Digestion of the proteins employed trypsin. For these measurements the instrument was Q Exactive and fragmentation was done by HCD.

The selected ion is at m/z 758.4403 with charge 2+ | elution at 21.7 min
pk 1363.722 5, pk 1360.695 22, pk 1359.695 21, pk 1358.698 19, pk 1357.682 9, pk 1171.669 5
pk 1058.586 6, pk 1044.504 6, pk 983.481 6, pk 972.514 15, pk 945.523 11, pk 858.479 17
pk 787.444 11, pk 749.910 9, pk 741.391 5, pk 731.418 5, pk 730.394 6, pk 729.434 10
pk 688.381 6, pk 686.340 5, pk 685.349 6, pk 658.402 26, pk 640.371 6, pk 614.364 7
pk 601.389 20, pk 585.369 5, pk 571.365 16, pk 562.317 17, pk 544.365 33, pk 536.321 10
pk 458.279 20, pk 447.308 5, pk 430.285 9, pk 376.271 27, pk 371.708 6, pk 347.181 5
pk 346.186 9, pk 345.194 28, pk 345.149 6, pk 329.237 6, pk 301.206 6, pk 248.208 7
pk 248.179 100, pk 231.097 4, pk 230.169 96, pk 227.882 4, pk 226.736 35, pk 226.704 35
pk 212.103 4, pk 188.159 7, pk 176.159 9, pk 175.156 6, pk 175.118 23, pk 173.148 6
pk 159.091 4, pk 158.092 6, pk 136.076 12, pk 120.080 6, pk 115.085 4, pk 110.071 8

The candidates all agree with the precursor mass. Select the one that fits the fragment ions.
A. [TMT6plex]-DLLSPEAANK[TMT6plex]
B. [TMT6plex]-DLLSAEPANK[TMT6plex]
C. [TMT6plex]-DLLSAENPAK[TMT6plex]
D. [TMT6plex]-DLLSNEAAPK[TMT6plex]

C

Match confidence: 99%
Explained peaks: 230.17 -> whole tag, 345.19 -> b1, 376.27 -> y1, 430.29 -> a2, 447.31 -> y2, 458.28 -> b2, 544.37 -> y3, 571.37 -> b3, 640.37 -> b4-H2O, 658.40 -> b4, 729.43 -> b5, 749.91 -> precursor-NH3++, 787.44 -> y5, 858.48 -> b6, 945.52 -> y7, 972.51 -> b7, 1058.59 -> y8, 1171.67 -> y9